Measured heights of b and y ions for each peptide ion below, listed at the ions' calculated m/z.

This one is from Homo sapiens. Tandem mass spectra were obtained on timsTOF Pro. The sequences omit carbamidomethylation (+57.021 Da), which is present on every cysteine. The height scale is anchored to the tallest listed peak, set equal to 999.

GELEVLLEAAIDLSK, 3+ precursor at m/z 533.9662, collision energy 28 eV
423.732 999 y8^2
429.198 512 b4
462.256 428 y4
575.340 394 y5
641.350 418 b6
646.377 571 y6
717.414 330 y7
754.435 241 b7
846.457 443 y8
959.541 379 y9

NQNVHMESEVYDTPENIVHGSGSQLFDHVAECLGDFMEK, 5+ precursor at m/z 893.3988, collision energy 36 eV
357.152 222 b3
362.663 275 b6^2
407.196 290 y3
427.185 116 b7^2
456.220 144 b4
470.701 179 b8^2
535.222 999 b9^2
554.264 280 y4
584.756 744 b10^2
593.279 270 b5
600.257 237 y10^2
666.288 376 b11^2
669.291 108 y5
723.801 247 b12^2
724.320 166 b6
726.313 207 y6
774.325 187 b13^2
775.834 179 y13^2
839.397 108 y7
853.362 401 b7
887.373 310 b15^2
940.394 214 b8
999.427 144 y8
1013.456 305 y17^2
1041.967 23 y18^2
1050.471 245 b18^2
1069.437 497 b9
1113.993 182 y20^2
1168.505 232 b10
1182.523 303 y21^2
1199.507 151 y10
1298.576 129 y11
1331.568 214 b11
1446.595 174 b12

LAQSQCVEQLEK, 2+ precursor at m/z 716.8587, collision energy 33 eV
276.155 312 y2
400.219 733 b4
517.298 339 y4
528.278 513 b5
646.341 999 y5
745.409 586 y6
905.440 422 y7
916.419 752 b8
1033.498 477 y8
1120.530 467 y9
1157.562 422 b10
1319.626 669 y11

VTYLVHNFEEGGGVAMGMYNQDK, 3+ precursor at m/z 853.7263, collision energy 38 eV
262.140 323 y2
364.187 264 b3
390.198 461 y3
477.271 194 b4
493.707 600 y8^2
504.241 364 y4
529.226 333 y9^2
552.280 385 b9^2
576.339 222 b5
578.760 298 y10^2
616.801 999 b10^2
645.312 378 b11^2
664.292 305 y13^2
667.305 357 y5
673.822 330 b12^2
702.333 597 b13^2
713.398 381 b6
728.813 381 y14^2
751.867 687 b14^2
787.386 409 b15^2
798.345 347 y6
827.441 302 b7
855.367 822 y7
881.417 291 b17^2
974.509 559 b8
986.407 559 y8
992.420 215 y18^2
1028.469 284 b19^2
1041.954 219 y19^2
1057.444 482 y9
1098.496 184 y20^2
1103.552 173 b9
1156.513 142 y10
1180.028 330 y21^2
1213.534 201 y11
1230.552 278 y22^2
1232.595 264 b10
1270.555 208 y12
1289.616 212 b11
1327.577 347 y13
1403.659 225 b13
1502.727 139 b14
1573.765 180 b15
1704.805 180 b16

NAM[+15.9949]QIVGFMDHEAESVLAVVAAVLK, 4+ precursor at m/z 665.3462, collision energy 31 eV
333.123 609 b3
350.242 834 y7^2
430.302 880 y4
442.302 582 y9^2
461.181 999 b4
501.340 503 y5
535.353 251 y11^2
574.265 152 b5
600.408 834 y6
673.334 576 b6
699.476 423 y7
730.355 622 b7
770.513 648 y8
795.340 728 b14^2
838.856 542 b15^2
877.424 351 b8
883.598 503 y9
888.390 79 b16^2
944.932 417 b17^2
980.451 542 b18^2

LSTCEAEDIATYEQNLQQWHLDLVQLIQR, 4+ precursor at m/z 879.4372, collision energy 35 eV
416.262 610 y3
529.346 337 y4
591.244 428 b5
662.281 830 b6
710.907 474 y11^2
756.473 487 y6
774.936 726 y12^2
838.965 318 y13^2
895.507 467 y14^2
906.351 539 b8
952.529 324 y15^2
1016.558 681 y16^2
1081.079 337 y17^2
1213.135 999 y19^2
1420.806 558 y11

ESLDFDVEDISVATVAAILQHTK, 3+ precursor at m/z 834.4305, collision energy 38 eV
330.166 773 b3
445.193 999 b4
513.278 390 y4
592.261 234 b5
626.362 414 y5
707.288 437 b6
726.433 859 y14^2
739.446 328 y6
810.483 343 y7
848.467 523 y16^2
881.520 250 y8
898.002 905 y17^2
955.515 726 y18^2
1029.049 390 y19^2
1152.674 180 y11

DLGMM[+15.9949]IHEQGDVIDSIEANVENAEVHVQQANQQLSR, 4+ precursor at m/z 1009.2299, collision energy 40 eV
286.140 77 b3
375.235 384 y3
503.294 328 y4
564.216 140 b5
622.258 409 b11^2
671.792 265 b12^2
704.376 356 y12^2
728.334 608 b13^2
745.395 230 y6
785.847 395 b14^2
804.416 999 y14^2
814.359 217 b7
829.363 377 b15^2
885.906 265 b16^2
925.959 527 y16^2
944.491 171 y8
950.427 447 b17^2
975.493 922 y17^2
985.945 241 b18^2
1032.515 318 y18^2
1042.967 265 b19^2
1068.033 346 y19^2
1072.549 175 y9
1092.501 31 b20^2
1132.554 346 y20^2
1171.618 161 y10
1189.096 444 y21^2
1290.126 154 y23^2
1342.577 91 b12
1363.618 307 b25^2
1570.688 140 b14

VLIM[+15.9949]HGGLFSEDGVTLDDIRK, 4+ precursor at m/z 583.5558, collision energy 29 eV
416.298 537 y3
430.745 887 y7^2
508.790 768 y9^2
531.325 67 y4
566.304 805 y10^2
600.808 939 b11^2
646.352 775 y5
658.321 708 b12^2
674.341 701 y12^2
759.436 403 y6
832.928 708 y15^2
837.465 395 b8
860.484 544 y7
1003.486 201 y18^2
1016.573 373 y9
1071.566 999 b10
1131.600 246 y10
1347.675 410 y12

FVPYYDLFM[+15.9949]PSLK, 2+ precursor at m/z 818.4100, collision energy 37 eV
260.197 735 y2
444.282 999 y4
591.317 952 y5
738.385 622 y6
851.470 565 y7
966.496 801 y8
1129.560 556 y9
1292.623 528 y10